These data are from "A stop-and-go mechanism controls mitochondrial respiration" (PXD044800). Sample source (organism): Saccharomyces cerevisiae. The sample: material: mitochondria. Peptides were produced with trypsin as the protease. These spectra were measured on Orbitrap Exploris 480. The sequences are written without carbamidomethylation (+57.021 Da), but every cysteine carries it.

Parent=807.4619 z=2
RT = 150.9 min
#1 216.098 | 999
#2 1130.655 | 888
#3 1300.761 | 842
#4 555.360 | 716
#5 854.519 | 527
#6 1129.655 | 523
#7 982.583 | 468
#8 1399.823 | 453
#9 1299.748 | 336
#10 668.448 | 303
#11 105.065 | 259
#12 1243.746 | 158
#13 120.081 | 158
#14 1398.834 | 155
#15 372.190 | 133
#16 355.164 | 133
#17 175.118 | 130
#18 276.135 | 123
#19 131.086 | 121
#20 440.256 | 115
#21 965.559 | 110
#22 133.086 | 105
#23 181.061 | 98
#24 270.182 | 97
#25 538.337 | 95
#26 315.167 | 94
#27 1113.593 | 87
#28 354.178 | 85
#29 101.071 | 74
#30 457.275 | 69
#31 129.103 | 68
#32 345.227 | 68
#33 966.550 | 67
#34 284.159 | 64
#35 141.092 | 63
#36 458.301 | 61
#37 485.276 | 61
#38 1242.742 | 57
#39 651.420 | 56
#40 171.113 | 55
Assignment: SQVGLFQWLPLGLR
ID confidence: 99%
Theoretical neutral mass: 1612.9089 Da
Intensity explained: 63%
Species: Saccharomyces cerevisiae
Observed mass: 1612.909 Da
Order not shown by the fragments: S1-Q2, G12-L13
Annotated peaks: imm. Q (101.071), imm. F (120.081), int. GL (171.113), y1 (175.118), b2 (216.098), int. VGL (270.182), int. FQ (276.135), b3 (315.167), y3 (345.227), b4-H2O (354.178), b4-NH3 (355.164), b4 (372.190), a5 (457.275), y4 (458.301), b5 (485.276), y5-NH3 (538.337), y5 (555.360), y6-NH3 (651.420), y6 (668.448), y7 (854.519), y8-NH3 (965.559), y8 (982.583), y9 (1129.655), y10 (1242.742), y11 (1299.748), y12 (1398.834)